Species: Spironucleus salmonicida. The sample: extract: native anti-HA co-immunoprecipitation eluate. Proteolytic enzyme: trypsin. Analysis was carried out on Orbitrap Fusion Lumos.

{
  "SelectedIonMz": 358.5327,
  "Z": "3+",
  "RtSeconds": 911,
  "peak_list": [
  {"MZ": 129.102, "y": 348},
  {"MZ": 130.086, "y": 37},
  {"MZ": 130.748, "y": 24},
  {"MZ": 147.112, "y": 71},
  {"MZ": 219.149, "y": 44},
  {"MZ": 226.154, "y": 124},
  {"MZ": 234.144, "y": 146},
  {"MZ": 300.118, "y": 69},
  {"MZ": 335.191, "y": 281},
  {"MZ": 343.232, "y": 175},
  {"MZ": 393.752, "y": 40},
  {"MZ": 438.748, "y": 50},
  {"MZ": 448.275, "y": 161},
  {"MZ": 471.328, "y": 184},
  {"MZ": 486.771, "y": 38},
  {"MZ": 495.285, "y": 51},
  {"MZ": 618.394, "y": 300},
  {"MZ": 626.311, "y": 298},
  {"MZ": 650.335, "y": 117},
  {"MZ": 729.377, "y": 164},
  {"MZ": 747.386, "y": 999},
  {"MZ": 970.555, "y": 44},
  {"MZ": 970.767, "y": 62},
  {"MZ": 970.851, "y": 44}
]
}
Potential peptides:
1) TPKPSDLTSK	firm
Modified residues: none | Calculated mass: 1072.5764 Da | Matched intensity: 74% | Bond coverage: 7 of 9 | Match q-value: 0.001 | Source protein: Long chain fatty acid CoA ligase (SS50377_15731, V6LIK7) | Protein positions: 457-466 | Taxon: Spironucleus salmonicida | Neutral mass: 1072.576 Da | Order not fixed by the main ion series: P2-K3, S5-D6
Identified fragments: 129.10: y1-H2O | 130.09: y1-NH3 | 147.11: y1 | 226.15: int(PK) | 234.14: y2 | 300.12: int(PSD) | 335.19: y3 | 448.28: y4 | 486.77: y9(2+) | 626.31: b6 | 650.34: y6 | 729.38: y7-H2O | 747.39: y7